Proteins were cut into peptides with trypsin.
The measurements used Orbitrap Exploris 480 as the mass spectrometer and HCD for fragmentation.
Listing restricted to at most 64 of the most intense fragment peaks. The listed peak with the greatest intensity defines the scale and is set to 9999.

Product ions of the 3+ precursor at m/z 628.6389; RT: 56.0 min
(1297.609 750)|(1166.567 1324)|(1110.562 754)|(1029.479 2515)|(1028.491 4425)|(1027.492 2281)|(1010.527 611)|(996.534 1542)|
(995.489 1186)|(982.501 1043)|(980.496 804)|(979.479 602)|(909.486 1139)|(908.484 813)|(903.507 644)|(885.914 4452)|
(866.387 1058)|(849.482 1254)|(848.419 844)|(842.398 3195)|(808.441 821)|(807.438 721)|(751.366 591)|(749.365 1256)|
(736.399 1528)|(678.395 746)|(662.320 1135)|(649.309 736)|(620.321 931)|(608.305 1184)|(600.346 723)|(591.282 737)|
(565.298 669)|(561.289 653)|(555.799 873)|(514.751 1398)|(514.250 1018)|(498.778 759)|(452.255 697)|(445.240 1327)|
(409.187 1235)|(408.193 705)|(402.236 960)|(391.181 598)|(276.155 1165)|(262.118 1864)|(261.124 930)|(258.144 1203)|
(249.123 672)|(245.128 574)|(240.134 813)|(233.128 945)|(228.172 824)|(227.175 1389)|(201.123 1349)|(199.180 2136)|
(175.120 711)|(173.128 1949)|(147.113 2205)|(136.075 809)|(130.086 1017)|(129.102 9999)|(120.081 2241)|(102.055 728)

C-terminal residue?
That is lysine (K).

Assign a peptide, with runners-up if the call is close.
1) LSGESLMGEKQYGIDEK, 0.99

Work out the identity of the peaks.
102.055 (imm E), 129.102 (y1-H2O), 130.086 (y1-NH3), 136.075 (imm Y), 147.113 (y1), 173.128 (a2), 201.123 (b2), 240.134 (b3-H2O), 258.144 (b3), 276.155 (y2), 391.181 (y3), 561.289 (y5), 649.309 (y11(2+)), 662.320 (b12(2+)), 749.365 (y13(2+)), 842.398 (y15(2+)), 885.914 (y16(2+)), 980.496 (y8), 1166.567 (y10), 1297.609 (y11)
Probable second peptide in the scan: FNFIKYPNSK (2+, m/z 629.33): 262.118 (b2), 409.187 (b3), 445.240 (y4), 608.305 (y5), 736.399 (y6), 849.482 (y7)